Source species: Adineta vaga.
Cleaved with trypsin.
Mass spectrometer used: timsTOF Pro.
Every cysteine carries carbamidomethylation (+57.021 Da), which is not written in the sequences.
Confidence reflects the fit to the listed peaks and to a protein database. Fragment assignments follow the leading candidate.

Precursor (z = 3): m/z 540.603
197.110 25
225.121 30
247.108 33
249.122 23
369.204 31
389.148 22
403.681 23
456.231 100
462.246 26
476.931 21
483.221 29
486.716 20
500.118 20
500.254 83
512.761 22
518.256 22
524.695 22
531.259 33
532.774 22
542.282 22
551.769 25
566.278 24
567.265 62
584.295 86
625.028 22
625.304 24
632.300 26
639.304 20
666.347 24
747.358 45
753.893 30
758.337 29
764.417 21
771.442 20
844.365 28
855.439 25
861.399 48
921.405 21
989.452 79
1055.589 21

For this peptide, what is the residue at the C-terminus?
R, arginine.

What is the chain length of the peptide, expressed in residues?
13 residues in total.

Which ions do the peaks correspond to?
369.204: y3 +GHR | 456.231: y4 +S | 584.295: y5 +Q | 747.358: y6 +Y | 861.399: y7 +N | 989.452: y8 +Q | 551.769: y9++ +L | 625.304: y10++ +F | 518.256: b4 | 566.278: y5-H2O | 567.265: y5-NH3 | 844.365: y7-NH3 | 486.716: y8-NH3++ | 225.121: b2-NH3 | 500.254: b4-H2O | 855.439: b7-H2O

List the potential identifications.
QLEFLQNYQSGHR - secure, 99%

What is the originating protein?
Protein tyrosine phosphatase type IVA 3 (EDS130_LOCUS27156, A0A816AAW0, Adineta ricciae), residues 142 to 154.

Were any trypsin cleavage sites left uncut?
Zero.

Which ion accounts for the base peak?
The ion y4 gives the peak at m/z 456.231; it corresponds to the last 4 residues (SGHR), charge 1+.

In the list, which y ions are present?
y3, y4, y5, y6, y7, y8, y9 and y10.